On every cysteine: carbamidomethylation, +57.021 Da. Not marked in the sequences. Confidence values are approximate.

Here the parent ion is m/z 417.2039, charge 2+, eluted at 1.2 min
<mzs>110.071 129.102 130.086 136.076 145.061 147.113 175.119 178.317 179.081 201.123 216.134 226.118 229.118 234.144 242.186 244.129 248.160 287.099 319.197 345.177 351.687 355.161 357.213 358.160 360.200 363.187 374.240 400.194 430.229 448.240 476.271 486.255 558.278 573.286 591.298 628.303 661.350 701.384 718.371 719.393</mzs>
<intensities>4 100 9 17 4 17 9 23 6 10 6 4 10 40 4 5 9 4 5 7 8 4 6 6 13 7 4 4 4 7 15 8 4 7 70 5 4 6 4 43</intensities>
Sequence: DGNVEATK, probability 0.90
Molecular formula: C33H56N10O15
Calculated mass: 832.3927 Da
Error: +0.7 ppm
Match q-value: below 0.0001
Order taken from the database: none
Assignments:
y1-H2O: 129.102
y1-NH3: 130.086
a2: 145.061
y1: 147.113
y2: 248.160
b3: 287.099
y3: 319.197
y4-H2O: 430.229
y4: 448.240
y6: 661.350
y7: 718.371

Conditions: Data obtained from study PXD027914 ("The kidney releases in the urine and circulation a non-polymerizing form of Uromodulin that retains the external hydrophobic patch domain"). Sample conditions: organism: Homo sapiens; method: Orbitrap Fusion Lumos, trypsin digest, EThcD. The digesting enzyme was trypsin. Fragmentation type: HCD.